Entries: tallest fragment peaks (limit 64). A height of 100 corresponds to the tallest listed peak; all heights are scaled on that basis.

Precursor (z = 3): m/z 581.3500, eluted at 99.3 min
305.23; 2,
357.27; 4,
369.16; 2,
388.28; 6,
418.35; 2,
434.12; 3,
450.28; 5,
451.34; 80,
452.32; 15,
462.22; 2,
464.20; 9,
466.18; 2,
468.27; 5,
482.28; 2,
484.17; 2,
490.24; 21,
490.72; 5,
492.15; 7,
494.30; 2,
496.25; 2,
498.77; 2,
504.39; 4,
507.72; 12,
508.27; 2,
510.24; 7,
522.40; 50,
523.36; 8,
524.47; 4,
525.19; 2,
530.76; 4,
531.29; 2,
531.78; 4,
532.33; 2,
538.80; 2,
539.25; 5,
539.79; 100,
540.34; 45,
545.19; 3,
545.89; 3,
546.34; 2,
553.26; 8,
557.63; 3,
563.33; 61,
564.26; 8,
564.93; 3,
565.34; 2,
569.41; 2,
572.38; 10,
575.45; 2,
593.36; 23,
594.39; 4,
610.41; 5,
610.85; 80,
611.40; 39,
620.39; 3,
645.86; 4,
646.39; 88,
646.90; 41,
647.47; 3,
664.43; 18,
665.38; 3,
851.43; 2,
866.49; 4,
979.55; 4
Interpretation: (+304.21)-DFLGELVAAAK(+304.21)
Certainty: high, 98%
Alternative assignments: none
PTMs: a TMTpro tag on the N-terminus and a TMTpro tag on K11
Elemental formula: C68[13C]14H134N14[15N]4O22
Precursor error: +0.6 ppm
Bonds covered: 6 of 10
From protein: alpha-L-fucosidase (KY5_7975c, A0A291QNC3)
Species: Streptomyces formicae
Order not shown by the fragments: D1-E5
Annotation:
  451.34 y1+
  522.40 y2+
  593.36 y3+
  664.43 y4+
  866.49 b5+
  979.55 b6+
  490.24 b6++
  539.79 b7++
  610.85 b9++
  504.39 y2-H2O+
  539.25 a2+
  646.39 b10++ or y4-H2O+
  452.32 y1+ isotope
  523.36 y2+ isotope
  594.39 y3+ isotope
  665.38 y4+ isotope

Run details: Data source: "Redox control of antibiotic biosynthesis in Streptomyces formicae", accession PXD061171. The sample was obtained from Streptomyces formicae. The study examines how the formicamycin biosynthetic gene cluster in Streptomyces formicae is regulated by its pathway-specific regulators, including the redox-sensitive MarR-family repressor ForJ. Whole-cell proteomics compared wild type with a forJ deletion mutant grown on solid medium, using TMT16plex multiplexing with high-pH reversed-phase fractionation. Sample conditions: material: whole-cell biomass; medium: SFM agar; time: 5 days growth. Cleavage enzyme: trypsin. Which instrument and fragmentation? Orbitrap Eclipse and CID. Fragments were measured at unit resolution, so match them within 0.5 m/z.